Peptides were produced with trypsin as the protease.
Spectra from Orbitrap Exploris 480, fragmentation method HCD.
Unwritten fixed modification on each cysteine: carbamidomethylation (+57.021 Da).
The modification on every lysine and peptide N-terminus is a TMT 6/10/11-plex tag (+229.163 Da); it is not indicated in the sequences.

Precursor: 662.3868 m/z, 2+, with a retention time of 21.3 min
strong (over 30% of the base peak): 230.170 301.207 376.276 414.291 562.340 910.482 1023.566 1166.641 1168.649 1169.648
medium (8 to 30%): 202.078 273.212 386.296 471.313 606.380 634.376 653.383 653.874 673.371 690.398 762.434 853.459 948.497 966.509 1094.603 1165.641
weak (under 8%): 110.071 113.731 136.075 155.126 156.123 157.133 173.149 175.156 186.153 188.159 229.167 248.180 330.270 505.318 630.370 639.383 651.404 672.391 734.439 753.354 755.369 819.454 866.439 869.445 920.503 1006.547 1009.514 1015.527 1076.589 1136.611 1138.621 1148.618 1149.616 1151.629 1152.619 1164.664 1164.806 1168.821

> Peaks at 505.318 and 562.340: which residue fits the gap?
Here the gap is 57.022, a match for glycine (G) with its residue mass of 57.021.

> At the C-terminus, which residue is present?
K, lysine.

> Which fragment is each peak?
y1 at 376.276, y2 at 505.318, y3 at 562.340, y4 at 690.398, y5 at 853.459, y6 at 910.482, y7 at 1023.566, b1 at 301.207, b2 at 414.291, b3 at 471.313, b4 at 634.376, b5 at 762.434, b6 at 819.454, b7 at 948.497, y4-H2O at 672.391, y4-NH3 at 673.371, y7-NH3 at 1006.547, a1 at 273.212, a2 at 386.296, a4 at 606.380, a5 at 734.439, a7 at 920.503, precursor-H2O^2 at 653.383, precursor-NH3^2 at 653.874, imm. Y at 136.075, whole tag at 230.170

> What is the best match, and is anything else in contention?
ALGYQGEK - 99%

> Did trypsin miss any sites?
None present.